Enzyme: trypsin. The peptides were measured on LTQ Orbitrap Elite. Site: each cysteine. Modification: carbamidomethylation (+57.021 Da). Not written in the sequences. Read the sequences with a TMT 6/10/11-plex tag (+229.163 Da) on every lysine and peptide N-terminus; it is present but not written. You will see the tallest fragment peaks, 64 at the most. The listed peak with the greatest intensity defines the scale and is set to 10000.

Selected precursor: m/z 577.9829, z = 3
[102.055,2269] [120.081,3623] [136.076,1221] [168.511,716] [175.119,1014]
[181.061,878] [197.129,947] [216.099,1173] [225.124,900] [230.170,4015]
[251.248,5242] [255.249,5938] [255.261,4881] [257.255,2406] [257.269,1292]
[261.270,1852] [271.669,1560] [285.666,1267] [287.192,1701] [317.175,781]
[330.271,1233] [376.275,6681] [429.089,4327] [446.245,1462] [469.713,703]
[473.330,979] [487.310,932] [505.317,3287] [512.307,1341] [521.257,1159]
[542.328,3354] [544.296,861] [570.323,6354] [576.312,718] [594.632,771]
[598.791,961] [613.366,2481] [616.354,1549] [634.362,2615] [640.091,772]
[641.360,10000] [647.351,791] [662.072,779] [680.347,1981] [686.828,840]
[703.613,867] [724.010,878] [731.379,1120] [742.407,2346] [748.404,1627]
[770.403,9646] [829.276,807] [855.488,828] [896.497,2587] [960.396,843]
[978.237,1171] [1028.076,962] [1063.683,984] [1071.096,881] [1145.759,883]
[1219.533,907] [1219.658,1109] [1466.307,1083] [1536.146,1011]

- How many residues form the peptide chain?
  It has 11 residues.

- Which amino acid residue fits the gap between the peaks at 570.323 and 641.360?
  It works out to 71.037, which fits alanine (A) (residue mass 71.037).

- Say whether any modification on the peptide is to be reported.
  No, none.

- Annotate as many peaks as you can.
  y1	376.275
y2	505.317
y3	634.362
y4	748.404
b1	287.192
b3	570.323
b4	641.360
b5	770.403
y2-H2O	487.310
y3-H2O	616.354
y4-NH3	731.379
a3	542.328
a4	613.366
a5	742.407
E immonium	102.055
intact tag	230.170

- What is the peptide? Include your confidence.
  GPWAELTNEEK
Confidence in the match: 0.99